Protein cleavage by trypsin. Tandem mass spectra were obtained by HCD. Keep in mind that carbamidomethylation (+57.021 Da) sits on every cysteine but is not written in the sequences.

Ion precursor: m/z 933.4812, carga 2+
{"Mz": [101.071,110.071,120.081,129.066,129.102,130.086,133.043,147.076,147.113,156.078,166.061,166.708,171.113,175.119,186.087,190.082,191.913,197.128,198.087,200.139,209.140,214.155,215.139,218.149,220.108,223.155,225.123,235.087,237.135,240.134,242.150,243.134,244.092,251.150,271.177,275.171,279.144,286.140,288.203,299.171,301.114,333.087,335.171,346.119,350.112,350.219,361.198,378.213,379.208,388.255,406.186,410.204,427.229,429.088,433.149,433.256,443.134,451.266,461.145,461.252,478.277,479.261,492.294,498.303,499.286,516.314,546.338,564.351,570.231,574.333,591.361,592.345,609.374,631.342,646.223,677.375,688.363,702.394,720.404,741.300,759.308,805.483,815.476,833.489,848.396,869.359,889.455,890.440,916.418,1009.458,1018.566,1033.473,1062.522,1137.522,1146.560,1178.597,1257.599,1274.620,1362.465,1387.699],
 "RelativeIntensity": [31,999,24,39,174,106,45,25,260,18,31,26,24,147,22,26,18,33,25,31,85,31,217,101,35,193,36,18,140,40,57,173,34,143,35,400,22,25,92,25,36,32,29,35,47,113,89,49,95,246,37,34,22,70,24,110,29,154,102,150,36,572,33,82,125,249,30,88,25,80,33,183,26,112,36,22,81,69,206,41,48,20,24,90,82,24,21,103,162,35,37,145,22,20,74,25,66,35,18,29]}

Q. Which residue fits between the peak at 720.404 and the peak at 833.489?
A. The step is 113.085; leucine or isoleucine (L/I) has residue mass 113.084 and matches it.

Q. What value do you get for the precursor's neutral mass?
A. (m/z − 1.00728) × 2 = 1864.948 Da.

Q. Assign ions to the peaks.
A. 147.113 = y1+; 218.149 = y2+; 275.171 = y3+; 388.255 = y4+; 516.314 = y5+; 631.342 = y6+; 688.363 = y7+; 848.396 = y8+; 1033.473 = y10+; 1146.560 = y11+; 1274.620 = y12+; 1387.699 = y13+; 243.134 = b2+; 479.261 = b4+; 592.345 = b5+; 720.404 = b6+; 833.489 = b7+; 1018.566 = b9+; 1178.597 = b10+; 129.102 = y1-H2O+; 130.086 = y1-NH3+; 200.139 = y2-H2O+; 499.286 = y5-NH3+; 1257.599 = y12-NH3+; 225.123 = b2-H2O+; 461.252 = b4-H2O+; 574.333 = b5-H2O+; 702.394 = b6-H2O+; 815.476 = b7-H2O+; 215.139 = a2+; 451.266 = a4+; 564.351 = a5+; 129.066 = internal-GA; 171.113 = internal-IG; 186.087 = internal-GQ; 209.140 = internal-VH-CO; 214.155 = internal-IQ-CO; 223.155 = internal-HI-CO; 237.135 = internal-VH; 242.150 = internal-IQ; 244.092 = internal-N(deam)Q; 251.150 = internal-HI; 299.171 = internal-QIG; 301.114 = internal-GN(deam)Q; 333.087 = internal-CGN(deam); 346.119 = internal-GQC; 350.219 = internal-IVH; 379.208 = internal-HIQ; 427.229 = internal-QIGQ; 461.145 = internal-QCGN(deam); 478.277 = internal-VHIQ; 492.294 = internal-HIQI; 101.071 = imm Q; 110.071 = imm H; 133.043 = imm C(cam)

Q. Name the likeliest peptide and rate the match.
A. EIVHIQIGQCGN(deam)QIGAK - 0.99

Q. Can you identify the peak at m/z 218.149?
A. The ion at m/z 218.149 is y2+, corresponding to the last 2 residues (AK), charge 1+.

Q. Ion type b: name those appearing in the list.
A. b2, b4, b5, b6, b7, b9 and b10.

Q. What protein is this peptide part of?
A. Tubulin beta-1 chain (TUBB1, Q9H4B7), residues 3 to 19.